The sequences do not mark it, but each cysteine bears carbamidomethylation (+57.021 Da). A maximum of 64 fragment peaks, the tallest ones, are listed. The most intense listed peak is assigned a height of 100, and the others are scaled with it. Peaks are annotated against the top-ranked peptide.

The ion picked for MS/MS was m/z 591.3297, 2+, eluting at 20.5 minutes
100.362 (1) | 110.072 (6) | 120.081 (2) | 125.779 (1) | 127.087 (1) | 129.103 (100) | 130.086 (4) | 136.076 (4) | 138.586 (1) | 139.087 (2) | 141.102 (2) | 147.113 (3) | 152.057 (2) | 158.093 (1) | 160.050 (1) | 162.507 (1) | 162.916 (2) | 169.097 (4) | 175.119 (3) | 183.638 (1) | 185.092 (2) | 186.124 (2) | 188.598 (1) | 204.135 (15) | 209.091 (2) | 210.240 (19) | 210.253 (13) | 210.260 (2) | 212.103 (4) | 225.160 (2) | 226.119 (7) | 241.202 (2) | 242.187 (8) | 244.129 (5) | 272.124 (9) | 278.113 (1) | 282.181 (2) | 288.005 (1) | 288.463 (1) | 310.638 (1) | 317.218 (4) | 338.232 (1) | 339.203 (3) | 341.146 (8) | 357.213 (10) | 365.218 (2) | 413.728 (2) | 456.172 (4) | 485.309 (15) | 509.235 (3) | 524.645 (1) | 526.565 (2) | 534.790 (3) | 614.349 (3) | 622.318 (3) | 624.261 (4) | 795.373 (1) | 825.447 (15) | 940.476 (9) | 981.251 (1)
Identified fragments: 147.113 = y1 +K, 204.135 = y2 +G, 317.218 = y3 +I, 485.309 = y5 +PA, 614.349 = y6 +E, 825.447 = y8 +PN, 940.476 = y9 +D, 534.790 = y10++ +K, 242.187 = b2 +IK, 357.213 = b3 +D, 129.103 = y1-H2O, 130.086 = y1-NH3, 186.124 = y2-H2O, 225.160 = b2-NH3, 339.203 = b3-H2O, 282.181 = int. PAI, 341.146 = int. PNE, 456.172 = int. DPNE, 509.235 = int. PNEPA, 622.318 = int. PNEPAI
Likeliest peptide: IKDPNEPAIGK
Assignment confidence: high, 99%
Chemical formula: C52H88N14O17
Monoisotopic mass: 1180.6452 Da
Error: -0.3 ppm
Intensity explained: 64%
Bonds covered: 8 of 10
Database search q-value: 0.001

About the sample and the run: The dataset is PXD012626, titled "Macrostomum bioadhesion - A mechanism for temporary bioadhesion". Sample organism: Macrostomum lignano. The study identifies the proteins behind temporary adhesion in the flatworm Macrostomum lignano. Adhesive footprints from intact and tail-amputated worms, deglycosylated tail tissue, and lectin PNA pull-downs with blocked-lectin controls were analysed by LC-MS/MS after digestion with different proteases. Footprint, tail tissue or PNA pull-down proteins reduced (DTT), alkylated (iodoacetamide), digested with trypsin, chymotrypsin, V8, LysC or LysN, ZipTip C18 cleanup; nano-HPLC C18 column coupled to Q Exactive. Enzyme: trypsin. Which instrument and fragmentation? Q Exactive and HCD.